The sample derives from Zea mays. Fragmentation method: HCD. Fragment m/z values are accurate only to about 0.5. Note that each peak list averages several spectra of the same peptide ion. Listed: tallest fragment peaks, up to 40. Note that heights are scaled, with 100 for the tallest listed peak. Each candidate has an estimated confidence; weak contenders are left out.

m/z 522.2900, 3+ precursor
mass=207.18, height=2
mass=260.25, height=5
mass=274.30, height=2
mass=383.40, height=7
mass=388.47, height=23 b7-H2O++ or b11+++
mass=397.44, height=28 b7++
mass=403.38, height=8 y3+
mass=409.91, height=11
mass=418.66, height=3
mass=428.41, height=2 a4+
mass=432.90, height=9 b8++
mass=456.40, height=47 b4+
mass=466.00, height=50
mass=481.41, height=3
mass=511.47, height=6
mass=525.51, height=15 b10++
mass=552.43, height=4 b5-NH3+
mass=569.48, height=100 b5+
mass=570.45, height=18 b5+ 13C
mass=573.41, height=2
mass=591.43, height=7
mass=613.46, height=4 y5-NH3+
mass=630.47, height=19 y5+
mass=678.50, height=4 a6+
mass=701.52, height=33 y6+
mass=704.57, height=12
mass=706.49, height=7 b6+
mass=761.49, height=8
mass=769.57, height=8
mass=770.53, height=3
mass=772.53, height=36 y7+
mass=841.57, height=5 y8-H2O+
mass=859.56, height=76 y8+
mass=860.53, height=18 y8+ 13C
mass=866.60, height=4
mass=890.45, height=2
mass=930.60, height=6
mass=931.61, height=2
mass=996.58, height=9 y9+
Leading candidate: RADLIHSAANLLDR
How sure: 99%
PTMs: none; Formula: C66H113N23O21; Matched intensity: 77%; Bonds covered: 8 of 13; Residues whose order the peaks leave open: R1-L4, L12-R14